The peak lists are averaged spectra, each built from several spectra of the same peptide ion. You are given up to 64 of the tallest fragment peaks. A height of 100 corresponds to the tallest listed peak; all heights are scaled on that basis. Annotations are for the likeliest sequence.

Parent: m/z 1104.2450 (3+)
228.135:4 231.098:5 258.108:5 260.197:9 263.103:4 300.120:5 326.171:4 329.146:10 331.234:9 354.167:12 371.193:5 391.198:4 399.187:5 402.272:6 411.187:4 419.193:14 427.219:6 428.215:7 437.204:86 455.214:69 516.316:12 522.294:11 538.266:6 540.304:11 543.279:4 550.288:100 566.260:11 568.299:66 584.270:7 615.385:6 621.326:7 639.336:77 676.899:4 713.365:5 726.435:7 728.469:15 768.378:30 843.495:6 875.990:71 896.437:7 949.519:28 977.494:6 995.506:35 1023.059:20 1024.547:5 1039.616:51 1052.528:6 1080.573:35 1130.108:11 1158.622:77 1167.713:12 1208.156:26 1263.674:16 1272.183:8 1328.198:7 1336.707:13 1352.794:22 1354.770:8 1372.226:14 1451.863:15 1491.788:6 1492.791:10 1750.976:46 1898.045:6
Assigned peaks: {"260.197": "y2 +LK", "331.234": "y3 +A", "402.272": "y4 +A", "516.316": "y5 +N", "615.385": "y6 +V", "728.469": "y7 +I", "843.495": "y8 +D", "1039.616": "y10 +PV", "1167.713": "y11 +K", "1352.794": "y13 +GQ", "676.899": "y13²⁺", "1451.863": "y14 +V", "726.435": "y14²⁺", "1750.976": "y17 +PSD", "875.990": "y17²⁺", "1898.045": "y18 +F", "949.519": "y18²⁺", "1023.059": "y19²⁺ +F", "1080.573": "y20²⁺ +D", "1130.108": "y21²⁺ +V", "1158.622": "y22²⁺ +G", "1208.156": "y23²⁺ +V", "1272.183": "y24²⁺ +Q", "1336.707": "y25²⁺ +E", "1372.226": "y26²⁺ +A", "354.167": "b3 +Q[-17.0265]LE", "455.214": "b4 +T", "568.299": "b5 +L", "639.336": "b6 +A", "768.378": "b7 +E", "896.437": "b8 +Q", "995.506": "b9 +V", "1052.528": "b10 +G", "1263.674": "y24-NH3²⁺", "1328.198": "y25-NH3²⁺", "437.204": "b4-H2O", "550.288": "b5-H2O", "621.326": "b6-H2O", "977.494": "b9-H2O", "326.171": "a3", "427.219": "a4", "540.304": "a5", "1024.547": "a10", "228.135": "internal QV", "231.098": "internal ET", "258.108": "internal EQ", "263.103": "internal DF", "300.120": "internal PSD", "329.146": "internal AEQ", "371.193": "internal VGVD", "399.187": "internal PSDV", "419.193": "internal GVDF", "428.215": "internal AEQV", "584.270": "internal PSDVGQ"}
Top hit: Q[-17.0265]LETLAEQVGVDFFPSDVGQKPVDIVNAALK - 0.99
Formula: C150H236N36O48 | Explained intensity: 94% | Cleavages seen: 23 of 30 | Protein: Signal recognition particle protein (ffh, P0AGD7)

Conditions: The specimen is from Escherichia coli. Fragmentation used: HCD.